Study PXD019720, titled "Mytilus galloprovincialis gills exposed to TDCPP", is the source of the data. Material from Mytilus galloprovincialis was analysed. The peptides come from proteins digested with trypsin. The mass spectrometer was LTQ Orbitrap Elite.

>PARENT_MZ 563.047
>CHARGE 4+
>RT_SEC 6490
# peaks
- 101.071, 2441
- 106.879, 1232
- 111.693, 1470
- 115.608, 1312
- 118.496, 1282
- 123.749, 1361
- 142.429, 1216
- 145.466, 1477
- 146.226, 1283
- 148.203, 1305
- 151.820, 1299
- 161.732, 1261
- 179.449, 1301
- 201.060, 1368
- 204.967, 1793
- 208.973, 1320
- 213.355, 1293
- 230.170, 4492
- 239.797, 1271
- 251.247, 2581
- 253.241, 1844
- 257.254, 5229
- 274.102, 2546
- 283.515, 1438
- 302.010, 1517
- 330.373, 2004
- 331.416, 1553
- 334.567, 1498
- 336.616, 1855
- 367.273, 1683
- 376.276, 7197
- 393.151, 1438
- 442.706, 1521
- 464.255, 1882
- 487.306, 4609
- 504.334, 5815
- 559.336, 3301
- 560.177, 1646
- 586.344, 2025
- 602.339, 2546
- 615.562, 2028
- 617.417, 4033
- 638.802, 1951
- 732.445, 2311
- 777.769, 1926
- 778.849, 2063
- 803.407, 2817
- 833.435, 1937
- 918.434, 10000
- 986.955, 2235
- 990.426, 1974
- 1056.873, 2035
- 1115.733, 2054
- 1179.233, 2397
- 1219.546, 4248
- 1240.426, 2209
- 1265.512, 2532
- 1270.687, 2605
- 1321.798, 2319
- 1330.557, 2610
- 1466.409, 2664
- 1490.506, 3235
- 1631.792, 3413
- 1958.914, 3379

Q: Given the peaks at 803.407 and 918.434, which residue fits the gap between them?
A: A residue mass of 115.027, that of aspartate (D), matches the observed gap of 115.027.

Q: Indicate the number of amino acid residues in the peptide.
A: Residue count: 16.

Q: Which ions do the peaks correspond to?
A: 376.276 -> y1 +K[TMT6plex] | 504.334 -> y2 +Q | 617.417 -> y3 +I | 732.445 -> y4 +D | 559.336 -> b3 +SNK[TMT6plex] | 803.407 -> b5 +ED | 918.434 -> b6 +D | 1219.546 -> b9 +VSD | 487.306 -> y2-NH3 | 274.102 -> internal-SDA | 101.071 -> imm. Q | 230.170 -> intact tag

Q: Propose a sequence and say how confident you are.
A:
  SNK[TMT6plex]EDDVSDAVQDIQK[TMT6plex] [0.99]

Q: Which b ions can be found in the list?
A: b3, b5, b6 and b9.

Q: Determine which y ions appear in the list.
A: y1, y2, y3 and y4.

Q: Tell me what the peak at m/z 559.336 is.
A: You are looking at b3 at m/z 559.336, which corresponds to the first 3 residues (SNK), charge 1+.